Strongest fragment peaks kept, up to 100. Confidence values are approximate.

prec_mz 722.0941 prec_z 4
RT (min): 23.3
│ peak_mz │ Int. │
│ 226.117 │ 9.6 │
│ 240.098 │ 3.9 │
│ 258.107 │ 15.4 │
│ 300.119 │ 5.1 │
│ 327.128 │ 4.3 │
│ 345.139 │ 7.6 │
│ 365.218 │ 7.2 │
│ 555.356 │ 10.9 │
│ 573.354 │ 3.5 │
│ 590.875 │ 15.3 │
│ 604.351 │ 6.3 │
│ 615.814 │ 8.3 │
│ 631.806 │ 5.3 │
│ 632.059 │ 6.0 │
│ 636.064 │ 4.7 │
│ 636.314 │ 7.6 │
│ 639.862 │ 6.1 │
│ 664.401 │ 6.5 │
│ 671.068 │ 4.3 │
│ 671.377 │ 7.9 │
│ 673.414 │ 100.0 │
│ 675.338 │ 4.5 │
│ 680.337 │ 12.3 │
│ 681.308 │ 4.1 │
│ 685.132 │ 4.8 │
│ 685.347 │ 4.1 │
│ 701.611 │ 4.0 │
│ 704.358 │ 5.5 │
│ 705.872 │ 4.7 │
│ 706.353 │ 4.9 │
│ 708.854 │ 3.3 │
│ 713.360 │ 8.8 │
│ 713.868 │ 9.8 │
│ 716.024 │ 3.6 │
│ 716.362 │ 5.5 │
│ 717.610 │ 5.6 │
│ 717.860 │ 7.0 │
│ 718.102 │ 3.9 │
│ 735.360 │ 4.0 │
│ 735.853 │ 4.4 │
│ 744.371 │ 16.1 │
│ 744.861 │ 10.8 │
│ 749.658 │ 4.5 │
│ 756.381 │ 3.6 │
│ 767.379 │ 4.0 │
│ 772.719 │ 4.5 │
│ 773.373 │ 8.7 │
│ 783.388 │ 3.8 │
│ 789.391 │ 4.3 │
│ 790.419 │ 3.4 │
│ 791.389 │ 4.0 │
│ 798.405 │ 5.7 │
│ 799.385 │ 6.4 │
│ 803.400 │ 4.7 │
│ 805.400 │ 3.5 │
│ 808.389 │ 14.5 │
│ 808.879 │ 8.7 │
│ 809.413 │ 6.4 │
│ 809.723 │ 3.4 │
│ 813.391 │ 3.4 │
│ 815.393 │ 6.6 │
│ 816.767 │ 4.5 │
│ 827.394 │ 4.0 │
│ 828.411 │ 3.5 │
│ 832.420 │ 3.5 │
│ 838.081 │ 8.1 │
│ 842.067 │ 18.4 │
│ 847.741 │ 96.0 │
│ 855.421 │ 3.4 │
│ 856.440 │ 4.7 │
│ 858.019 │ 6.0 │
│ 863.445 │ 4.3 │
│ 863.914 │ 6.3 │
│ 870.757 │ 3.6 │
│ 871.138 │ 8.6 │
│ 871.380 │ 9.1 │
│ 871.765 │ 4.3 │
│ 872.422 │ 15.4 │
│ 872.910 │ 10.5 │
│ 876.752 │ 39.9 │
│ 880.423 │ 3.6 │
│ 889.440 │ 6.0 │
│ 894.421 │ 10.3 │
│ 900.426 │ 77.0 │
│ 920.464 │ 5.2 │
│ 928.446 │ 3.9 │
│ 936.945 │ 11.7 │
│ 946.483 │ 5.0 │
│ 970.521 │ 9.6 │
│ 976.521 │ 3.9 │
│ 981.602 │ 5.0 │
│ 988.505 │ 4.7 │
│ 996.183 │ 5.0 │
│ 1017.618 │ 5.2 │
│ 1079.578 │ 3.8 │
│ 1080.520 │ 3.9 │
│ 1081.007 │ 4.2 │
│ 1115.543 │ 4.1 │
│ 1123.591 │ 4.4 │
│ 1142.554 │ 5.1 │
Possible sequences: {"GEASPQRTWEQQQEVVSRNRNEQE": "99%"}
Formula: C117H185N41O45 | Share of listed intensity explained: 41% | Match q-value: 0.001 | Taxon: Homo sapiens | Residues whose order the peaks leave open: G1-E2, V15-E22, Q23-E24
What each peak is: 226.12 internal PQ | 240.10 b3-H2O | 258.11 b3 | 327.13 b4-H2O | 345.14 b4 | 615.81 y10²⁺ | 680.34 y11²⁺ | 735.36 y12-H2O²⁺ | 735.85 y12-NH3²⁺ | 744.37 y12²⁺ | 772.72 y18³⁺ | 799.39 y13-H2O²⁺ | 808.39 y13²⁺ | 815.39 y19³⁺ | 827.39 b8 | 847.74 y20³⁺ | 863.91 y14-NH3²⁺ | 870.76 b22³⁺ | 872.42 y14²⁺ | 876.75 y21³⁺ | 900.43 y22³⁺ | 928.45 y15-NH3²⁺ | 936.95 y15²⁺ | 1080.52 y17²⁺

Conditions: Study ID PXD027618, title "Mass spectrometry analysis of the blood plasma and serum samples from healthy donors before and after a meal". Source organism: Homo sapiens. The peptides were analyzed without enzymatic digestion. Acquisition instrument: Q Exactive HF.